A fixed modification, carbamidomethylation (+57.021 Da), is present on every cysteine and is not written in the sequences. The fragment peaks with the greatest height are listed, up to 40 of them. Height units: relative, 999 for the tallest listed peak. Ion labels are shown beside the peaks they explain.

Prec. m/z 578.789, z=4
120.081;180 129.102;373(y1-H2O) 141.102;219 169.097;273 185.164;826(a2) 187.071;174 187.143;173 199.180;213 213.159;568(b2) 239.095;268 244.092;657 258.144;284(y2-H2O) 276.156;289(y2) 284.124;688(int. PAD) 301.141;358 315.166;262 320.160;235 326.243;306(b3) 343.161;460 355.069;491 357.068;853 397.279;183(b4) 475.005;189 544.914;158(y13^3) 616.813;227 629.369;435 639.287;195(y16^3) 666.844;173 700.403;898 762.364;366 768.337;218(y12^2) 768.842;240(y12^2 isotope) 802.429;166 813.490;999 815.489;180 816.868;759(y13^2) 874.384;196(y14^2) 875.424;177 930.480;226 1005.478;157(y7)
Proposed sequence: VILAPADPSDEAQHWYKDEK
Confidence in the match: 90%
Monoisotopic mass: 2311.1121 Da
Intensity explained: 38%
Backbone bonds with an ion: 8 of 19
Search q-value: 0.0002
Residues the ladder does not order: V1-I2, P5-A6, S9-Q13, H14-D18, E19-K20

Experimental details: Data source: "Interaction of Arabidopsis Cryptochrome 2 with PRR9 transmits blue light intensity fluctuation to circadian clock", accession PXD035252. Source species: Arabidopsis thaliana. Recorded for this sample: genotype: PRR9:PRR9-GFP transgenic; material: seedlings; treatment: blue light 40 µmol m-2 s-1; time: 5 h blue light from ZT0 (ZT5); medium: MS medium with 3% sucrose; extract: GFP-Trap immunoprecipitation of PRR9-GFP, on-bead trypsin digest. Digested with trypsin. The peptide ions were fragmented by HCD; the mass spectrometer was Orbitrap Fusion Lumos.